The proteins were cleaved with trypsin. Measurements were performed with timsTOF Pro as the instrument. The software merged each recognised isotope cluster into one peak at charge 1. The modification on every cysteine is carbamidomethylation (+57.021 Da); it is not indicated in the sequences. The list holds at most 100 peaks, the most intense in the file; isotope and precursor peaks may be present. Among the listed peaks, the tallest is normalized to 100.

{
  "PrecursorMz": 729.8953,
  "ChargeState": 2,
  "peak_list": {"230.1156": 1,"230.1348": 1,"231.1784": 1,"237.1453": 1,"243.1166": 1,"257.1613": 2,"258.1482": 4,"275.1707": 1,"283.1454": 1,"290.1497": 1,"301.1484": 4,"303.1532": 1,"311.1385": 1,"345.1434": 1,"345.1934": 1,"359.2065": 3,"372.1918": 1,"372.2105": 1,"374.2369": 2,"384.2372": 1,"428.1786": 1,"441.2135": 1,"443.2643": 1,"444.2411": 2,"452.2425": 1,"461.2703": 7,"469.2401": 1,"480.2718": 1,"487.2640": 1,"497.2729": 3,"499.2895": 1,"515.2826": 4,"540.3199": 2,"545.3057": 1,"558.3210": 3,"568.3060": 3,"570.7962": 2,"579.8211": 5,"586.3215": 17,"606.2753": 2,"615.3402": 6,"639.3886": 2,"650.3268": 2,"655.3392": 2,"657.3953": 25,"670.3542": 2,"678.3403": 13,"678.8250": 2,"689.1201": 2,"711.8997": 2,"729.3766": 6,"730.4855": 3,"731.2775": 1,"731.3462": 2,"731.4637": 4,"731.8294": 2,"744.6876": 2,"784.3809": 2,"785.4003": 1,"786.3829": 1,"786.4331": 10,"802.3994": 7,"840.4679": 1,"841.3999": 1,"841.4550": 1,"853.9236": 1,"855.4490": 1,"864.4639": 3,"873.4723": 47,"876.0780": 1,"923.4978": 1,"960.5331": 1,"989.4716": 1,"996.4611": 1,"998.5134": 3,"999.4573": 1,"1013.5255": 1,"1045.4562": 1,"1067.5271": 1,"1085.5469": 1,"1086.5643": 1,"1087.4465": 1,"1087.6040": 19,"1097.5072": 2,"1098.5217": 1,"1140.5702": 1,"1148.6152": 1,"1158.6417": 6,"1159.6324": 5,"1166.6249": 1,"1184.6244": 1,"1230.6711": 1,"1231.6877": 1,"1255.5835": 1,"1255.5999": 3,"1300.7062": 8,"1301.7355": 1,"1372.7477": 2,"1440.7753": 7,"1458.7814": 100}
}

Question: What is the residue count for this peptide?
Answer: It has 14 residues.

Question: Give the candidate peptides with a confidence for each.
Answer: ASAAAK[hydroxyisobutyryl]SEPVSVQK
How sure: fairly confident, 90%

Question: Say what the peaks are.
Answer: 275.1707 = y2, 374.2369 = y3, 461.2703 = y4, 657.3953 = y6, 786.4331 = y7, 873.4723 = y8, 1087.6040 = y9, 1158.6417 = y10, 579.8211 = y10^2+, 615.3402 = y11^2+, 1300.7062 = y12, 230.1156 = b3, 301.1484 = b4, 372.1918 = b5, 586.3215 = b6, 802.3994 = b8, 998.5134 = b10, 1085.5469 = b11, 1184.6244 = b12, 257.1613 = y2-H2O, 258.1482 = y2-NH3, 443.2643 = y4-H2O, 444.2411 = y4-NH3, 639.3886 = y6-H2O, 855.4490 = y8-H2O, 283.1454 = b4-H2O, 568.3060 = b6-H2O, 655.3392 = b7-H2O, 784.3809 = b8-H2O, 441.2135 = b9-H2O^2+, 1067.5271 = b11-H2O, 1166.6249 = b12-H2O, 558.3210 = a6, 1458.7814 = precursor